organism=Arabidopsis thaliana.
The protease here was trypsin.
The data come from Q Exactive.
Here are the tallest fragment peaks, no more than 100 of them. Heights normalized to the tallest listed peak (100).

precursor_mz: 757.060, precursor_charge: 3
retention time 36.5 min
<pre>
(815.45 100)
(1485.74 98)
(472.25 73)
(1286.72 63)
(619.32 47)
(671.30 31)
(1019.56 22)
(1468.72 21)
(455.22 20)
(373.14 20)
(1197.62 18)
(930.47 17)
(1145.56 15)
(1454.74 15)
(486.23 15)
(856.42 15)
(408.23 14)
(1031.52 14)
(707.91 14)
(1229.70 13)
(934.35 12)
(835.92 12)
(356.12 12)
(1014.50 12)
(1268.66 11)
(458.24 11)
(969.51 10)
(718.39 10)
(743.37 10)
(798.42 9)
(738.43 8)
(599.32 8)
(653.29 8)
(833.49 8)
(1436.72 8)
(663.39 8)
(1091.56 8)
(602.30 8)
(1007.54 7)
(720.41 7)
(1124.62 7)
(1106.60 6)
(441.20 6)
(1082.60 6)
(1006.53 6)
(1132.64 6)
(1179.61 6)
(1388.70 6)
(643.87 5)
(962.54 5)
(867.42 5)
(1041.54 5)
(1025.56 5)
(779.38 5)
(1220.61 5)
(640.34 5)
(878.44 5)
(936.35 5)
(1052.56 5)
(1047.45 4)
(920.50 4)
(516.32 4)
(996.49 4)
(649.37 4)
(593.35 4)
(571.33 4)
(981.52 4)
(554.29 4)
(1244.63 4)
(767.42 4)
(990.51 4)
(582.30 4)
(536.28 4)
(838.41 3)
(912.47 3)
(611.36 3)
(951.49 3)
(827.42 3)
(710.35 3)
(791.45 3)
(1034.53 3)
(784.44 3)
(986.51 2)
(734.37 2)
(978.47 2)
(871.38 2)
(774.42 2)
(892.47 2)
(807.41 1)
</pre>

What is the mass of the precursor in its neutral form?
Neutral mass = 3 × (m/z − 1.00728) = 2268.158 Da.

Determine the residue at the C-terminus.
Lysine (K).

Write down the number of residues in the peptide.
Length: 20 residues.

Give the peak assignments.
{"y4+": 472.25, "y5+": 619.32, "y6+": 718.39, "y7+": 815.45, "y7++": 408.23, "y8+": 930.47, "y9+": 1031.52, "y10+": 1145.56, "y11+": 1244.63, "y13+": 1388.70, "y14+": 1485.74, "y14++": 743.37, "y15++": 835.92, "y16++": 892.47, "y18++": 1006.53, "b4+": 486.23, "b5+": 599.32, "b6+": 784.44, "b9+": 1025.56, "b10+": 1124.62, "b13+": 1454.74, "y4-NH3+": 455.22, "y5-NH3+": 602.30, "y7-NH3+": 798.42, "y8-H2O+": 912.47, "y9-NH3+": 1014.50, "y14-NH3+": 1468.72, "y14-H2O++": 734.37, "y15-NH3++": 827.42, "b6-NH3+": 767.42, "b8-H2O+": 920.50, "b9-H2O+": 1007.54, "b10-H2O+": 1106.60, "b10-NH3++": 554.29, "b13-H2O+": 1436.72, "b18-NH3++": 996.49, "a4+": 458.24, "a5+": 571.33}

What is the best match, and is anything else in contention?
WADIIK(cam)PGSVNTDPVFPNNK
P(correct): 90%
Also possible: none

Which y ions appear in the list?
y4, y5, y6, y7, y8, y9, y10, y11, y13, y14, y15, y16 and y18.

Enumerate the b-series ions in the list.
b4, b5, b6, b9, b10 and b13.

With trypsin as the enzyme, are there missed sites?
There are none.